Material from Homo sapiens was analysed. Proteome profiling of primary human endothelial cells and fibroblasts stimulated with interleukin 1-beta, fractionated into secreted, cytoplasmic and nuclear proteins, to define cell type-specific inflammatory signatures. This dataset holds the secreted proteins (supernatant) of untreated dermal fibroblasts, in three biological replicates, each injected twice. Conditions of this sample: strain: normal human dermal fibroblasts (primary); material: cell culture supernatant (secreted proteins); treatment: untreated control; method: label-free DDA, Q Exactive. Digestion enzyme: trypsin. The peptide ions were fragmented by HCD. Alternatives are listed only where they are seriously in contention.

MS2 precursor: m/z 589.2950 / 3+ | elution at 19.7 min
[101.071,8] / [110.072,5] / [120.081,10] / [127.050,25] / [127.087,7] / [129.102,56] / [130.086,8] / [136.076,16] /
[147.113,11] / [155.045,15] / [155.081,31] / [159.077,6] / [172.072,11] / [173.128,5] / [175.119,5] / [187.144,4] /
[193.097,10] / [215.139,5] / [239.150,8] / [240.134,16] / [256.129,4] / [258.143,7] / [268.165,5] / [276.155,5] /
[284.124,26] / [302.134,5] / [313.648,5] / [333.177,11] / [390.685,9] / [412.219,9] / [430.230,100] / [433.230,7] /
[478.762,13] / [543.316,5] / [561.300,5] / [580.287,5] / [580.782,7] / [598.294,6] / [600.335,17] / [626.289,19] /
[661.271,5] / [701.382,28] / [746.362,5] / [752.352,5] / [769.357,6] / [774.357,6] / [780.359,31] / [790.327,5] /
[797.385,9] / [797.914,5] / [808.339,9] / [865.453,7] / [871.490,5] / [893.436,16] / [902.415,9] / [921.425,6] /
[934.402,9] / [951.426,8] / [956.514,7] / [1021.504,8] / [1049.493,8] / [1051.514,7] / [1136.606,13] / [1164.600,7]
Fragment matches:
* 147.113 = y1 +K
* 276.155 = y2 +E
* 333.177 = y3 +G
* 430.230 = y4 +P
* 543.316 = y5 +L
* 600.335 = y6 +G
* 701.382 = y7 +T
* 871.490 = y9 +GI
* 172.072 = b2 +GN
* 951.426 = b10
* 129.102 = y1-18
* 130.086 = y1-17
* 258.143 = y2-18
* 412.219 = y4-18
* 155.045 = b2-17
* 934.402 = b10-17
* 268.165 = internal PGI
* 284.124 = internal PGE
* 626.289 = internal PGERGE
Leading candidate: GNPGERGEPGITGLPGEK selected as M+1 [45%]; alternatively GN(deam)PGERGEPGITGLPGEK [40%]; alternatively GNPGER(cit)GEPGITGLPGEK [5%]
Species: Homo sapiens
Precursor neutral mass: 1764.863 Da (M+1 peak)